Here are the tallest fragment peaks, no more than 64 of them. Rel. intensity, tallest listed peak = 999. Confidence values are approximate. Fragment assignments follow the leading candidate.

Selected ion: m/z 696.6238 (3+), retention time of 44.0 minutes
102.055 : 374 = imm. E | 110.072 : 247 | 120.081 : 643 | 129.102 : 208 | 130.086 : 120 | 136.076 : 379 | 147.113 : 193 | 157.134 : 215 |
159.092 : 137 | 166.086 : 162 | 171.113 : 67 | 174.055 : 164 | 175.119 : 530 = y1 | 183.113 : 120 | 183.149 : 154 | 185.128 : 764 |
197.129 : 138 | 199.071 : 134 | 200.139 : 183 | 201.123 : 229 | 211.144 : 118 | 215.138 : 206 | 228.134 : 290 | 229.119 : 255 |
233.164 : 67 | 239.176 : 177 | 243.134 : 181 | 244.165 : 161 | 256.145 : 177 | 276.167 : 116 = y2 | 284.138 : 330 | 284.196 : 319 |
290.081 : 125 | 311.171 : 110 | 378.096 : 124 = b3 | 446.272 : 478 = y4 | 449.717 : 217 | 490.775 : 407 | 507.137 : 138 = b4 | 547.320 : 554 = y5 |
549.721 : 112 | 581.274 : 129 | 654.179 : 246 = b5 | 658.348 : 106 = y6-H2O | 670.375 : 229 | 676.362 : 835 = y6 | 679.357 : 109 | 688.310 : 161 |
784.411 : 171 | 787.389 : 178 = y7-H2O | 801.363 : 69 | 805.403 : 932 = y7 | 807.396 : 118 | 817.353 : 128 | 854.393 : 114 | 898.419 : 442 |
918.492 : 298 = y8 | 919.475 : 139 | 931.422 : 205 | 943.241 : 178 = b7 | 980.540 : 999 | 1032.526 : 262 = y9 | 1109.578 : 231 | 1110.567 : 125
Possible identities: {"DDM[Oxidation]EM[Oxidation]C[Carbamidomethyl]ELNLEETGLTR": "99%"}
Modifications: oxidation on M3, oxidation on M5 and carbamidomethylation on C6 | Monoisotopic mass: 2086.8493 Da | Precursor mass error: +0.1 ppm | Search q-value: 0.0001 | Protein match: Unconventional myosin-VI (Myo6, Q64331) | Organism: Mus musculus

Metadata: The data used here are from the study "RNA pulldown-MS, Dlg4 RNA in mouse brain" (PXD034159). Sample origin: Mus musculus. The sample: material: brain lysate; extract: RNA pulldown eluate (biotin elution). Proteolysis was carried out with trypsin. Recorded on Q Exactive HF.